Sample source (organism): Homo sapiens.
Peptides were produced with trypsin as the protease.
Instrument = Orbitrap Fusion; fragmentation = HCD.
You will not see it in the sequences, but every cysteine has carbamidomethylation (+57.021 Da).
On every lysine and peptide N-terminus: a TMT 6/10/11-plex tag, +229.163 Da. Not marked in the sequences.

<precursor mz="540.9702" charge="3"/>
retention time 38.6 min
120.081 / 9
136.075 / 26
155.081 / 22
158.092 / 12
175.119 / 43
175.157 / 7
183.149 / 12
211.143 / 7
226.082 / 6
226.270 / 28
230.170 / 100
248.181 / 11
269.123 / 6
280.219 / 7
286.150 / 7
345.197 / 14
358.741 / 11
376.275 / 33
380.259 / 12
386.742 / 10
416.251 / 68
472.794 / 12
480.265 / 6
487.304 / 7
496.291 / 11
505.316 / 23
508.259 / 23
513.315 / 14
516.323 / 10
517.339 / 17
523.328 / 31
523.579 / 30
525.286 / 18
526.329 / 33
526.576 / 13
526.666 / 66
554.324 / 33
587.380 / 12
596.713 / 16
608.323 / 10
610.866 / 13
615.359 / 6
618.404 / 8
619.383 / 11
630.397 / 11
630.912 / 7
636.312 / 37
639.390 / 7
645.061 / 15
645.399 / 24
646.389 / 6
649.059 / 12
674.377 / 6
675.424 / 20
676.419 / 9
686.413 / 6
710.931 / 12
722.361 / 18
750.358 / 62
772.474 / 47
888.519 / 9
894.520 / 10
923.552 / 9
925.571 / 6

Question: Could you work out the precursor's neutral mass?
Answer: The expression (m/z − 1.00728) × 3 evaluates to 1619.889 Da.

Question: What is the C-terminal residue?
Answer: Lysine (K).

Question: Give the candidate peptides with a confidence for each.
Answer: DYQNVPGIEK
Match probability: 99%
Other possibilities: none close

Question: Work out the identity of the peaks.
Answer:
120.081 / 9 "n/a"
136.075 / 26 "imm(Y)"
155.081 / 22 "n/a"
158.092 / 12 "n/a"
175.119 / 43 "n/a"
175.157 / 7 "n/a"
183.149 / 12 "n/a"
211.143 / 7 "n/a"
226.082 / 6 "n/a"
226.270 / 28 "n/a"
230.170 / 100 "tag ion"
248.181 / 11 "n/a"
269.123 / 6 "n/a"
280.219 / 7 "n/a"
286.150 / 7 "n/a"
345.197 / 14 "b1"
358.741 / 11 "n/a"
376.275 / 33 "y1"
380.259 / 12 "n/a"
386.742 / 10 "y5(2+)"
416.251 / 68 "n/a"
472.794 / 12 "n/a"
480.265 / 6 "a2"
487.304 / 7 "y2-H2O"
496.291 / 11 "n/a"
505.316 / 23 "y2"
508.259 / 23 "b2"
513.315 / 14 "n/a"
516.323 / 10 "n/a"
517.339 / 17 "n/a"
523.328 / 31 "n/a"
523.579 / 30 "n/a"
525.286 / 18 "n/a"
526.329 / 33 "n/a"
526.576 / 13 "n/a"
526.666 / 66 "n/a"
554.324 / 33 "n/a"
587.380 / 12 "n/a"
596.713 / 16 "n/a"
608.323 / 10 "a3"
610.866 / 13 "n/a"
615.359 / 6 "n/a"
618.404 / 8 "y3"
619.383 / 11 "n/a"
630.397 / 11 "n/a"
630.912 / 7 "n/a"
636.312 / 37 "b3"
639.390 / 7 "n/a"
645.061 / 15 "n/a"
645.399 / 24 "n/a"
646.389 / 6 "n/a"
649.059 / 12 "n/a"
674.377 / 6 "n/a"
675.424 / 20 "y4"
676.419 / 9 "n/a"
686.413 / 6 "n/a"
710.931 / 12 "n/a"
722.361 / 18 "a4"
750.358 / 62 "b4"
772.474 / 47 "y5"
888.519 / 9 "n/a"
894.520 / 10 "n/a"
923.552 / 9 "n/a"
925.571 / 6 "n/a"